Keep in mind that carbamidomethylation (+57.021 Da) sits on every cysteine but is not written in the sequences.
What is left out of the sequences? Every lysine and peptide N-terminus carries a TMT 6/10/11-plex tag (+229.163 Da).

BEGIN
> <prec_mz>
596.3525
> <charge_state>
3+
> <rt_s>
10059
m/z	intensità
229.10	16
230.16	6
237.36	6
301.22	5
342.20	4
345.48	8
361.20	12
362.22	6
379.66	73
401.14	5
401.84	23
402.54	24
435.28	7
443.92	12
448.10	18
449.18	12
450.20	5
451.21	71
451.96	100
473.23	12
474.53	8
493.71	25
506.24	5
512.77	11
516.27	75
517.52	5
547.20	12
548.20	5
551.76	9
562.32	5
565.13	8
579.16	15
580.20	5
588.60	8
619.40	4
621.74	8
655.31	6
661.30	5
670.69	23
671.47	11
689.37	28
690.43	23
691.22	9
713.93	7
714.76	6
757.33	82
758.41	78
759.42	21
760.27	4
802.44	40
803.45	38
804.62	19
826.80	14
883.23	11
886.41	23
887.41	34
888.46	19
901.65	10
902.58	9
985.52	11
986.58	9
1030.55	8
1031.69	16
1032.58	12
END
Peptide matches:
1) ALFGALVEPLVSWR (very high)
PTMs: only the fixed ones
Calculated mass: 1786.0344 Da
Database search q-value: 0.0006
Source protein: Membrane-associated apoptosis protein (PAPYR_1946, A0ABQ8UUG7)
Taxon: Paratrimastix pyriformis
What each peak is: 361.20 y(2)+ | 448.10 y(3)+ | 547.20 y(4)+ | 757.33 y(6)+ | 379.66 y(6)++ | 886.41 y(7)+ | 443.92 y(7)++ | 985.52 y(8)+ | 493.71 y(8)++ | 301.22 b(1)+ | 689.37 b(5)+ | 802.44 b(6)+ | 401.84 b(6)++ | 451.21 b(7)++ | 1030.55 b(8)+ | 516.27 b(8)++ | 670.69 b(11)++ | 713.93 b(12)++ | 548.20 y(4)+ M+1

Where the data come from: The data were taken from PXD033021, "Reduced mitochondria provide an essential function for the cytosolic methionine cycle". Sample origin: Paratrimastix pyriformis. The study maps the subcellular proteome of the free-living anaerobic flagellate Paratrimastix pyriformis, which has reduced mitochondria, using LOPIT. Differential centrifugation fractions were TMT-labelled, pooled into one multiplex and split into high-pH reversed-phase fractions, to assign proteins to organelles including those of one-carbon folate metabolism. Sample details: material: cells; tmt channels: differential centrifugation subcellular fractions (LOPIT). The digestion used trypsin. The instrument in this experiment was Orbitrap Fusion; ions were fragmented by CID. Fragment m/z values are accurate only to about 0.5.